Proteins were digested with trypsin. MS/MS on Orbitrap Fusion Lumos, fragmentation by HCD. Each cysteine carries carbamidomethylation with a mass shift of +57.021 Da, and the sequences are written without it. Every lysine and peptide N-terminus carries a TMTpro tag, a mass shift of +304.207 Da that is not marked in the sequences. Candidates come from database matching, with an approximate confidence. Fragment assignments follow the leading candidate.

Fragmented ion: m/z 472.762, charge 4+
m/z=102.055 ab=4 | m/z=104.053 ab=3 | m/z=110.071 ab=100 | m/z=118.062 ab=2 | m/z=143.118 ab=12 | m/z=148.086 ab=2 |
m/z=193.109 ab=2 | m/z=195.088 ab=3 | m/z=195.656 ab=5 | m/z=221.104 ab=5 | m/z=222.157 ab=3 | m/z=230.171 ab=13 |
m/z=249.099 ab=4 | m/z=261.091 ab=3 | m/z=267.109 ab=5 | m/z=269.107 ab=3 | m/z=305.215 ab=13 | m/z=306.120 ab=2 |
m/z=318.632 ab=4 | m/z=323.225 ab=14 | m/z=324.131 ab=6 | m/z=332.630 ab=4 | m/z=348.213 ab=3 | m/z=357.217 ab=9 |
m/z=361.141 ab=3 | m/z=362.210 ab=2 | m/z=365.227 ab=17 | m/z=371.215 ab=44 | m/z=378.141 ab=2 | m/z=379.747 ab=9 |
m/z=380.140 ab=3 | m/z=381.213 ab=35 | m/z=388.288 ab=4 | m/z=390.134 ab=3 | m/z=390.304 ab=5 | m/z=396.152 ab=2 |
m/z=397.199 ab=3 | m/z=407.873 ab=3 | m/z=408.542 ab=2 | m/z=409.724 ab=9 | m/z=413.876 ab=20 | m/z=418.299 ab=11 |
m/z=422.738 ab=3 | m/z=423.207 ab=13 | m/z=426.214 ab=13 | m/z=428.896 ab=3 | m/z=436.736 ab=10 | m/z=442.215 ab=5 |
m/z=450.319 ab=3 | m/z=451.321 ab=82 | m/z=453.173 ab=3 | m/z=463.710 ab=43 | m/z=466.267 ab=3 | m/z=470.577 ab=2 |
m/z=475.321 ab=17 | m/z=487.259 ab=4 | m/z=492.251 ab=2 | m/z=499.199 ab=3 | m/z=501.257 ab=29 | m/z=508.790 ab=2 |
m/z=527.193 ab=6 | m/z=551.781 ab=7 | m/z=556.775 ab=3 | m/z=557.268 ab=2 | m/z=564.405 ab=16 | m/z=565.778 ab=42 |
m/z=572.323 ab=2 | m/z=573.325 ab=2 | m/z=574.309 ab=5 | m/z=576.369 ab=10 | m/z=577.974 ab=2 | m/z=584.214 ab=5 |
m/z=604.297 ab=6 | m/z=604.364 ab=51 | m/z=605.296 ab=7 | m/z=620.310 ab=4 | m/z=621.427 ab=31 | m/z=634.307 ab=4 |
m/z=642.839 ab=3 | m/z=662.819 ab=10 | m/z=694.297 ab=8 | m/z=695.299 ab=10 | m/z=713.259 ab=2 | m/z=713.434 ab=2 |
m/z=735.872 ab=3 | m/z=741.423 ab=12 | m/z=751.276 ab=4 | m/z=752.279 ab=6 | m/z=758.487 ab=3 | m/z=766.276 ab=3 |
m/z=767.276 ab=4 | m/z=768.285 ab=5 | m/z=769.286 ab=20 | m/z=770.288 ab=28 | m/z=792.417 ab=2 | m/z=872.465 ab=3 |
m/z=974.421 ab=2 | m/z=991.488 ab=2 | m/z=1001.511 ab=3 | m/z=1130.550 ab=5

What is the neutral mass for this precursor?
1887.019 Da, found by subtracting 1.00728 from the m/z and multiplying the difference by 4.

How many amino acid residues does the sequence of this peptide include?
11 amino acid residues.

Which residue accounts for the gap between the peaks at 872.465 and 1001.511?
Measured gap 129.046 versus residue mass 129.043: a match to glutamate (E).

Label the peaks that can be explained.
110.071 is H immonium, 451.321 is y1, 604.364 is b3, 371.215 is b4++, 565.778 is b7++, 621.427 is y3, 501.257 is b6++, 475.321 is b2, 564.405 is y2, 423.207 is b8+++, 305.215 is tag ion, 741.423 is b4, 418.299 is b1, 576.369 is a3, 436.736 is b5++, 662.819 is b9++, 379.747 is y4++, 324.131 is int(GEH), 527.193 is int(EHME), 1130.550 is b7, 574.309 is y7++, 267.109 is int(EH), 390.304 is a1, 442.215 is b9+++, 249.099 is int(EH-H2O), 634.307 is b8++, 102.055 is E immonium, 195.088 is int(HG), 261.091 is int(ME), 758.487 is y4, 735.872 is y10++, 642.839 is y8++, 104.053 is M immonium, 269.107 is int(HM), 428.896 is y8+++, 556.775 is b7-H2O++, 390.134 is int(MEE), 1001.511 is b6, 453.173 is int(EEHG), 872.465 is b5, 492.251 is b6-H2O++, 362.210 is b4-H2O++, 378.141 is int(EEH-H2O), 306.120 is int(GEH-H2O), 396.152 is int(EEH), 508.790 is y6++

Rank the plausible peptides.
IGEHMEEHGIK (0.99)